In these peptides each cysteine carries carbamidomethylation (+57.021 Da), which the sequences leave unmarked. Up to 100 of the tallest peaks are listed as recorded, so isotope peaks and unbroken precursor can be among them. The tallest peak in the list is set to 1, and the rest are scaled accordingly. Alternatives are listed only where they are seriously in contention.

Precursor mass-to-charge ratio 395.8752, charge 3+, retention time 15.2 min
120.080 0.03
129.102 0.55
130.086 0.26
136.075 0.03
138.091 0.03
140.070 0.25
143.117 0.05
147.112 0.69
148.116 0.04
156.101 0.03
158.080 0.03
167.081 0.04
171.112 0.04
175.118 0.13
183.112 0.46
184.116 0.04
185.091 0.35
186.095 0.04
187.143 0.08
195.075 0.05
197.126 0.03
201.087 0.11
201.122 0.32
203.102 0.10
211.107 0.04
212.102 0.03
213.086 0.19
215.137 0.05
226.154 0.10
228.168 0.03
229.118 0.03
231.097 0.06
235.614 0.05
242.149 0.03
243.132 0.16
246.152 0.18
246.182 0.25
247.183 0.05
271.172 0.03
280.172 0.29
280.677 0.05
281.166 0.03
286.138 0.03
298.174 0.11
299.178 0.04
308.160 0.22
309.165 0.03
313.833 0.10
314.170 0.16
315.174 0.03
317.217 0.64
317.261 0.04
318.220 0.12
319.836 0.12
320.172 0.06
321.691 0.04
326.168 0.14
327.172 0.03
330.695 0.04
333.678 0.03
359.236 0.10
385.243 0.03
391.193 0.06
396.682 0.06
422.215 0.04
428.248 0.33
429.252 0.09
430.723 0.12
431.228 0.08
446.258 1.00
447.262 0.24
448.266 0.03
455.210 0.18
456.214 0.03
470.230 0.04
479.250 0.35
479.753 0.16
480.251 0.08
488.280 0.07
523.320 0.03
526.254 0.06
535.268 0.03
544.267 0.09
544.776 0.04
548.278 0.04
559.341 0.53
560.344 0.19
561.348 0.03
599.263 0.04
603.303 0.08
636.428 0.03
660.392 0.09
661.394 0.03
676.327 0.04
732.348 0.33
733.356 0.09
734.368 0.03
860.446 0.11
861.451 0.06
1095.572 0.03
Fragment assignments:
y1+ 175.118
y2+ 246.152
y3+ 359.236
y4+ 488.280
y5+ 603.303
y6+ 732.348
y7+ 860.446
y7++ 430.723
y8++ 479.250
y8+++ 319.836
b2+ 229.118
b3+ 326.168
y7-NH3++ 422.215
b2-H2O+ 211.107
b3-H2O+ 308.160
a2+ 201.122
a3+ 298.174
int EIA 314.170
int PKEDE 599.263
a3+ iso1 299.178
b3-H2O+ iso1 309.165
int EIA iso1 315.174
y8+++ iso1 320.172
b3+ iso1 327.172
y7++ iso1 431.228
y8++ iso1 479.753
y8++ iso2 480.251
y6+ iso1 733.356
y7+ iso1 861.451
Call: EVPKEDEIAR, probability 99%
Modifications: none; Formula: C50H84N14O19; Theoretical neutral mass: 1184.6037 Da; Precursor error: +0.0 ppm; Intensity explained: 27%; Observed mass: 1184.604 Da; Order taken from the database: E1-V2

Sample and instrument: Taxon: Caenorhabditis elegans. Immunoprecipitation-mass spectrometry was used to identify protein components of PGL granules in heat-stressed Caenorhabditis elegans embryos. GFP::PGL-3 was pulled down with GFP-Trap beads from extracts of embryos grown at 26 °C and compared with a GFP-only control pull-down. Experimental condition: material: embryos; treatment: heat stress (26 °C); extract: GFP-Trap immunoprecipitation. Digestion of the proteins employed trypsin. MS instrument: Orbitrap Exploris 480 | fragmentation: HCD.